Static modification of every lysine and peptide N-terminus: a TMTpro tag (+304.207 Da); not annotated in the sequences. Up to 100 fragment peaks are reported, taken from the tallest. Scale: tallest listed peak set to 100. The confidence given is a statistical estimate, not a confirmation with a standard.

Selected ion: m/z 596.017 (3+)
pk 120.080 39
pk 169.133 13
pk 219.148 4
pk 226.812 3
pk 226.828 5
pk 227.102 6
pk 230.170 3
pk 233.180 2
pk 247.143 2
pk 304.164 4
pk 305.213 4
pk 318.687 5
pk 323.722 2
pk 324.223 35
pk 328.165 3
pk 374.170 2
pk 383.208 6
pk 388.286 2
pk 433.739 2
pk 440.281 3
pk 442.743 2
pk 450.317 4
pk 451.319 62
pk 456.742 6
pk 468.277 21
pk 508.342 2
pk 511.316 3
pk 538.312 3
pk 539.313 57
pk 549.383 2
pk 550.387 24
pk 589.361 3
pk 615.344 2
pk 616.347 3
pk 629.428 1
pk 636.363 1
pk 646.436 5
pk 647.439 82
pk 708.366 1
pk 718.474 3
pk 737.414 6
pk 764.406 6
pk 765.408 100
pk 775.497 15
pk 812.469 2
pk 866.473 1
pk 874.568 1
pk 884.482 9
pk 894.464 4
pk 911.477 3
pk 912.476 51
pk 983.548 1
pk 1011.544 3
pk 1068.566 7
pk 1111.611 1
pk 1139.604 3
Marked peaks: imm F 120.080, int(FV-28) 219.148, int(PE) 227.102, int(FV) 247.143, int(FVG) 304.164, tag ion 305.213, y3^2 324.223, int(PEF) 374.170, a1 440.281, y1 451.319, b1 468.277, y7^2 511.316, b2 539.313, y2 550.387, y3-18 629.428, b3 636.363, y3 647.439, y4 718.474, a4 737.414, b4 765.408, y5 775.497, y6 874.568, a5 884.482, b5-18 894.464, b5 912.476, a6 983.548, b6 1011.544, b7 1068.566, a8 1111.611, b8 1139.604
Top candidate: YAPEFVGAPVK
Est. probability: 0.99
PTMs: only the fixed ones | Monoisotopic mass: 1785.0322 Da | Explained intensity: 86% | From protein: Uncharacterized protein (Bd1307, Q6MNF0) | Measured neutral mass: 1785.029 Da

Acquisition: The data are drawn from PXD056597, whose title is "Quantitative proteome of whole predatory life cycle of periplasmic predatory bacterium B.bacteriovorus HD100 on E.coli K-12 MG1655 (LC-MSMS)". Biological source: Bdellovibrio bacteriovorus HD100. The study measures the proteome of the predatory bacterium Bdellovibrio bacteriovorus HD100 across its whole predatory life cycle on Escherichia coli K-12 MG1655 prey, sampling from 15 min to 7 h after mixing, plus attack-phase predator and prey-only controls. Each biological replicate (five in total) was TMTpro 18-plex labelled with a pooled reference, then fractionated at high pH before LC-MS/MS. Sample conditions: strain: HD100 and K-12 MG1655; material: cell pellet; genotype: wild type; medium: Ca/HEPES buffer. Digestion protease: trypsin. The instrument was Orbitrap Fusion Lumos.